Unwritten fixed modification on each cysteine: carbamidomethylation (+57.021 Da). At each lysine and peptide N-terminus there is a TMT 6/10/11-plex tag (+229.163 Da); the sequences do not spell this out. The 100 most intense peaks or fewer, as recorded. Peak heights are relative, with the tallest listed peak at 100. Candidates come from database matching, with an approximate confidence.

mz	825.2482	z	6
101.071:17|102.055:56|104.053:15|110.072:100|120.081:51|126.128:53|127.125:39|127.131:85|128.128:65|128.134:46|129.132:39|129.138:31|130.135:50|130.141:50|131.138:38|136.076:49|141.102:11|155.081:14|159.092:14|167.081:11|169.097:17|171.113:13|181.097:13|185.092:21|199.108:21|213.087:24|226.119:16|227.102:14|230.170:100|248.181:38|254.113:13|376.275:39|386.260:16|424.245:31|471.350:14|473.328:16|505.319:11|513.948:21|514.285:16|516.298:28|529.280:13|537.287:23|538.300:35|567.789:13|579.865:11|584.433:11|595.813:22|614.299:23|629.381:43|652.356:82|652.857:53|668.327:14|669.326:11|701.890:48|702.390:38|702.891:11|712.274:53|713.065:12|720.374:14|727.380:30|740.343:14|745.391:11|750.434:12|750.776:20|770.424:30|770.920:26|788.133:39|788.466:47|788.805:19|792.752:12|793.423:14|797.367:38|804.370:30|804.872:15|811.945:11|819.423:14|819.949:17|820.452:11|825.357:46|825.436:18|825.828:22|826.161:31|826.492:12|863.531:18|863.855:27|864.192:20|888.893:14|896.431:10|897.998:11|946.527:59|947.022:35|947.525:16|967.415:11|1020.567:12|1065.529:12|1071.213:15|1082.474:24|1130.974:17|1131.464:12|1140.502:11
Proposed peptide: GSYMEVEDNRS(ph)QVET(ph)EDLILKPGVVHVIDIDRGEEK, probability 99%
Modifications: phosphorylation on S11 and phosphorylation on T15
Molecular formula: C199[13C]12H346N51[15N]3O75P2S
Theoretical neutral mass: 4945.4430 Da
Error: +0.5 ppm
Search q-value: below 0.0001
Species: Mus musculus
Order not shown by the fragments: G1-Y3, E7-D8, N9-E14, T15-D17, G23-V24, I30-D31, R32-E34
Identified fragments: 376.28 [y1+ +K] | 505.32 [y2+ +E] | 424.25 [y5++ +RGE] | 538.30 [y7++ +ID] | 595.81 [y8++ +D] | 652.36 [y9++ +I] | 701.89 [y10++ +V] | 770.42 [y11++ +H] | 513.95 [y11+++] | 819.95 [y12++ +V] | 898.00 [y14++ +GV] | 946.53 [y15++ +P] | 750.43 [y16+++ +K] | 788.13 [y17+++ +L] | 863.53 [y19+++ +LI] | 537.29 [b3+ +GSY] | 668.33 [b4+ +M] | 797.37 [b5+ +E] | 896.43 [b6+ +V] | 1140.50 [b8+ +ED] | 967.42 [b14++] | 740.34 [b11-H3PO4++] | 804.37 [b12-H3PO4++] | 1130.97 [b17-H3PO4++] | 155.08 [PG internal] | 471.35 [LK internal] | 584.43 [ILK internal] | 101.07 [imm Q] | 102.06 [imm E] | 104.05 [imm M] | 110.07 [imm H] | 136.08 [imm Y] | 230.17 [whole tag] | 126.13 [reporter ion] | 127.13 [reporter ion] | 127.13 [reporter ion] | 128.13 [reporter ion] | 128.13 [reporter ion] | 129.13 [reporter ion] | 129.14 [reporter ion] | 130.14 [reporter ion] | 130.14 [reporter ion] | 131.14 [reporter ion] | 514.29 [y11+++ iso1] | 652.86 [y9++ iso1] | 669.33 [b4+ iso1] | 702.39 [y10++ iso1] | 702.89 [y10++ iso2] | 770.92 [y11++ iso1] | 788.47 [y17+++ iso1] | 788.81 [y17+++ iso2] | 804.87 [b12-H3PO4++ iso1] | 820.45 [y12++ iso1] | 947.02 [y15++ iso1] | 947.53 [y15++ iso2]

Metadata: The sample comes from Mus musculus. The sample: method: TMT labelled, phosphopeptide enrichment, LC-MS/MS. For digestion, trypsin was used. Fragmentation method: HCD.